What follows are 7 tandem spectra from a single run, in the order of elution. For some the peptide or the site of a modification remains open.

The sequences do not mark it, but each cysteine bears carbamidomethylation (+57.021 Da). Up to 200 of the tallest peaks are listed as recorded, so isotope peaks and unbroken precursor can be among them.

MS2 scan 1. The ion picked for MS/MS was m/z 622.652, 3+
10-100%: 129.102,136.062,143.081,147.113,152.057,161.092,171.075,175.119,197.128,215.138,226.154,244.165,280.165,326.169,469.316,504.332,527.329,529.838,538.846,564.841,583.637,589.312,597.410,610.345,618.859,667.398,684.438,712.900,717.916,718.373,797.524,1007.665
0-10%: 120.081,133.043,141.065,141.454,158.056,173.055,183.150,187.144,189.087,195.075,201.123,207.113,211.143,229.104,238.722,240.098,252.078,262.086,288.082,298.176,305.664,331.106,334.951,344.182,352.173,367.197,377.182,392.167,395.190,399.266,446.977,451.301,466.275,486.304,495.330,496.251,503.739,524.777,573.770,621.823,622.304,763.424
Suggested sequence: ELTSTCS(+79.97)PIISKPKPK
Confidence: confident, 99%
Molecular formula: C78H137N20O28PS | Source protein: Heat shock 70 kDa protein 4 (HSPA4, P34932)
Fragment ions:
215.138 → a2
129.102 → y1-H2O
244.165 → y2
797.524 → y7
684.438 → y6
538.846 → y10-H3PO4^2+
226.154 → y2-H2O
469.316 → y4
1007.665 → y9
326.169 → b3-H2O
618.859 → y11-H3PO4^2+
171.075 → int TS-H2O
504.332 → y9^2+
161.092 → int TS-CO
712.900 → y13-H3PO4^2+
147.113 → y1
597.410 → y5
718.373 → y12^2+
763.424 → y14-H3PO4^2+
189.087 → int TS
183.150 → int PI-CO
451.301 → y4-H2O
399.266 → y7^2+
211.143 → int PI
495.330 → y9-H2O^2+
262.086 → int TC
133.043 → immonium C(cam)
344.182 → b3
201.123 → int IS

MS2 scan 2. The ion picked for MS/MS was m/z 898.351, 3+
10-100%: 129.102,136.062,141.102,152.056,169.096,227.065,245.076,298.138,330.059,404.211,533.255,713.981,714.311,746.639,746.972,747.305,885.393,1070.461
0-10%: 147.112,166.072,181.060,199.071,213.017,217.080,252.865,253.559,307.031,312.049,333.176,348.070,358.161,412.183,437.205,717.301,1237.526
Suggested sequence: EDLPAENGETKTEES(+79.97)PAS(+79.97)DEAGEK
Confidence: likely, 75%
Lower-ranked matches: EDLPAENGETKT(+79.97)EESPAS(+79.97)DEAGEK [unlikely, 5%]; EDLPAENGET(+79.97)KTEESPAS(+79.97)DEAGEK [unlikely, 5%]
The fragments leave the site open.
Source protein: Non-histone chromosomal protein HMG-14 (HMGN1, P05114)
Fragment ions, assuming the first:
245.076 → b2
885.393 → y9-H3PO4
533.255 → y5
227.065 → b2-H2O
404.211 → y4
298.138 → int PAE
129.102 → y1-H2O
717.301 → y7-H3PO4
358.161 → b3
437.205 → b4-H2O
412.183 → int PAEN
333.176 → y3
147.112 → y1
217.080 → a2

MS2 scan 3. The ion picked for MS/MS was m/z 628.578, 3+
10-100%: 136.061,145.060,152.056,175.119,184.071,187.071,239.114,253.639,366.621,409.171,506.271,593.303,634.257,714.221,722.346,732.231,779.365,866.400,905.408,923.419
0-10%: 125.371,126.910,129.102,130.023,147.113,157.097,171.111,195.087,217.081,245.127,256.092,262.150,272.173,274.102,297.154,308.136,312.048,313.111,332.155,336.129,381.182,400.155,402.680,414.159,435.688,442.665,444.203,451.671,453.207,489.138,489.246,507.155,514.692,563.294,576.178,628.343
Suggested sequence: THS(+79.97)TS(+79.97)SSLGSGESPFSR
Confidence: unlikely, 35%
Lower-ranked matches: THS(+79.97)TSS(+79.97)SLGSGESPFSR [unlikely, 20%]; THS(+79.97)TSSS(+79.97)LGSGESPFSR [unlikely, 20%]; THS(+79.97)T(+79.97)SSSLGSGESPFSR [unlikely, 10%]; none of these [unlikely, 15%]
The fragments leave the site open.
Fragment ions, assuming the first:
593.303 → y5
506.271 → y4
923.419 → y9
779.365 → y7
866.400 → y8
253.639 → y4^2+
722.346 → y6
905.408 → y9-H2O
239.114 → b2
175.119 → y1
187.071 → int GE
145.060 → int GS
453.207 → y9-H2O^2+
262.150 → y2
274.102 → int SGE
576.178 → b5-H3PO4
489.246 → y4-NH3
507.155 → b4
297.154 → y5^2+
381.182 → y7-H2O^2+
256.092 → int SGE-H2O
245.127 → y2-NH3
308.136 → b3-H3PO4
171.111 → int LG
217.081 → int ES

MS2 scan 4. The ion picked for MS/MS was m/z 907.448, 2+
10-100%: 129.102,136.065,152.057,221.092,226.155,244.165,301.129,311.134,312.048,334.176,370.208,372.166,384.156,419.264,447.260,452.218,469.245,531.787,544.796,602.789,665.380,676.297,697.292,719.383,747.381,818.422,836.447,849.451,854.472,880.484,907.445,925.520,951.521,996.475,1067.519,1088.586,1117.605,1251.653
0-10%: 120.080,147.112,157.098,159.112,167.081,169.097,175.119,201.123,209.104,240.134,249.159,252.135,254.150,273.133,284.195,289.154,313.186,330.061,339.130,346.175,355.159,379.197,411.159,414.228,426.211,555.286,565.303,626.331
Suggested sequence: YGLIYHASLVGQTS(+79.97)PK
Confidence: confident, 98%
Molecular formula: C80H125N20O26P | Source protein: Nucleolar protein 58 (NOP58, Q9Y2X3)
Fragment ions:
334.176 → b3
244.165 → y2
1067.519 → y10
907.445 → parent^2+
747.381 → b6
996.475 → y9
818.422 → b7
221.092 → b2
697.292 → y6
129.102 → y1-H2O
719.383 → a6
1117.605 → b10
447.260 → b4
419.264 → a4
372.166 → int YHA
226.155 → y2-H2O
602.789 → y11^2+
147.112 → y1
284.195 → int GLI
313.186 → y3-H3PO4
411.159 → y3

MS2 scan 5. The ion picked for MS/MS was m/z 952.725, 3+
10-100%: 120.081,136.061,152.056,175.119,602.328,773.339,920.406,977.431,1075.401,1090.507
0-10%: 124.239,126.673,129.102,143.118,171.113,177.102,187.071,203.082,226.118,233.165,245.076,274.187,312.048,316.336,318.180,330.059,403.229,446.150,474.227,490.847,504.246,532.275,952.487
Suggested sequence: AVFGESGGGGGSGEDEQFLGFGS(+79.97)DEEVR
Confidence: probable, 90%
Molecular formula: C117H171N32O50P | Source protein: Histone-lysine N-methyltransferase 2A (KMT2A, Q03164)
Fragment ions:
977.431 → y9-H3PO4
773.339 → y7-H3PO4
120.081 → immonium F
1090.507 → y10-H3PO4
1075.401 → y9
920.406 → y8-H3PO4
175.119 → y1
274.187 → y2
532.275 → y4
504.246 → b5
245.076 → int ED
171.113 → b2
318.180 → b3
143.118 → a2
187.071 → int GE
403.229 → y3

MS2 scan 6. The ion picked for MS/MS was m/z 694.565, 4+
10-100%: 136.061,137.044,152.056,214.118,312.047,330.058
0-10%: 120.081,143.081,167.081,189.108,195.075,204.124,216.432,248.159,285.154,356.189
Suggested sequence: AAAAAAAATM(+15.99)ALAAPSS(+79.97)PTPES(+79.97)PTMLTK
Confidence: unlikely, 20%
Lower-ranked matches: AAAAAAAATM(+15.99)ALAAPSSPT(+79.97)PES(+79.97)PTMLTK [unlikely, 10%]; AAAAAAAATM(+15.99)ALAAPSS(+79.97)PT(+79.97)PESPTMLTK [unlikely, 5%]; AAAAAAAATM(+15.99)ALAAPS(+79.97)SPTPES(+79.97)PTMLTK [unlikely, 5%]; none of these [possible, 60%]
The fragments leave the site open.
Fragment ions, assuming the first:
214.118 → b3
356.189 → b5
248.159 → y2
285.154 → b4
143.081 → b2

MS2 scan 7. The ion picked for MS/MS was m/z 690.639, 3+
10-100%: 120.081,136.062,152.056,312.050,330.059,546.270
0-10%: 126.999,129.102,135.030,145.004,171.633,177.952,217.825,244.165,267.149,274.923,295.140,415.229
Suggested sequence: FFDSFGNLSSAS(+79.97)AIMGNPK
Confidence: unlikely, 20%
Lower-ranked matches: FFDSFGNLSS(+79.97)ASAIMGNPK [unlikely, 15%]; FFDSFGNLS(+79.97)SASAIMGNPK [unlikely, 15%]; FFDS(+79.97)FGNLSSASAIMGNPK [unlikely, 10%]; none of these [possible, 40%]
The fragments leave the site open.
Fragment ions, assuming the first:
120.081 → immonium F
546.270 → y5
244.165 → y2
267.149 → a2
415.229 → y4
129.102 → y1-H2O
295.140 → b2

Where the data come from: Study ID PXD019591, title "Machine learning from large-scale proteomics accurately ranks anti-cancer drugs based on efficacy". In terms of species, the sample is from Homo sapiens. Urea lysis, trypsin digestion, Oasis HLB desalting, TiO2 phosphopeptide enrichment; LC-MS/MS on Dionex UltiMate 3000 with Q Exactive Plus, 60 min gradient, data-dependent HCD acquisition. Recorded for this sample: material: cancer cell line. Peptides were generated by digestion with trypsin. MS/MS acquired on Q Exactive Plus.